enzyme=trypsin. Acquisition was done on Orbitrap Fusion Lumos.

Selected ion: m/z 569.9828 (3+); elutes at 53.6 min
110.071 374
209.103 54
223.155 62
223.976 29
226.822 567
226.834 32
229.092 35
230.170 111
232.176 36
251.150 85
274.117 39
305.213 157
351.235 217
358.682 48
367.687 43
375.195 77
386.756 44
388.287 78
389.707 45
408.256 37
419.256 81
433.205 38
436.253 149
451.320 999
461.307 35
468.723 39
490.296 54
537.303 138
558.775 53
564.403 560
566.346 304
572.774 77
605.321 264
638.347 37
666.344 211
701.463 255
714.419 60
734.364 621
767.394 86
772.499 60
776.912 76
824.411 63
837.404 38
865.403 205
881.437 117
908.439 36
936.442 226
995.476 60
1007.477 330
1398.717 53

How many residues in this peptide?
The peptide is 10 residues long.

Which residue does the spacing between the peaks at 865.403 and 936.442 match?
The gap is 71.039, which matches alanine (A), residue mass 71.037.

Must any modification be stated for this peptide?
Yes, the peptide carries a TMTpro tag on the N-terminus and a TMTpro tag on K10.

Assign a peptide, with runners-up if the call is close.
1. (tmtpro)-NADEMAAHLK(tmtpro) - very high, 99%

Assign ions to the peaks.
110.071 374 immonium H
209.103 54 internal-AH
223.155 62 internal-HL-CO
223.976 29 ?
226.822 567 ?
226.834 32 ?
229.092 35 ?
230.170 111 ?
232.176 36 ?
251.150 85 internal-HL
274.117 39 ?
305.213 157 tag ion
351.235 217 y3++
358.682 48 ?
367.687 43 ?
375.195 77 ?
386.756 44 y4++
388.287 78 ?
389.707 45 ?
408.256 37 ?
419.256 81 b1
433.205 38 ?
436.253 149 ?
451.320 999 y1
461.307 35 ?
468.723 39 ?
490.296 54 b2
537.303 138 ?
558.775 53 ?
564.403 560 y2
566.346 304 ?
572.774 77 b8++
605.321 264 b3
638.347 37 ?
666.344 211 ?
701.463 255 y3
714.419 60 ?
734.364 621 b4
767.394 86 ?
772.499 60 y4
776.912 76 ?
824.411 63 ?
837.404 38 a5
865.403 205 b5
881.437 117 ?
908.439 36 ?
936.442 226 b6
995.476 60 ?
1007.477 330 b7
1398.717 53 ?

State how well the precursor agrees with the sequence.
-0.3 ppm, based on a calculated m/z of 569.9830.

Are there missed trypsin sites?
Missed sites: 0.

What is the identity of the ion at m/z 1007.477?
The peak at m/z 1007.477 is the ion b7, which here means the first 7 residues (NADEMAA), charge 1+.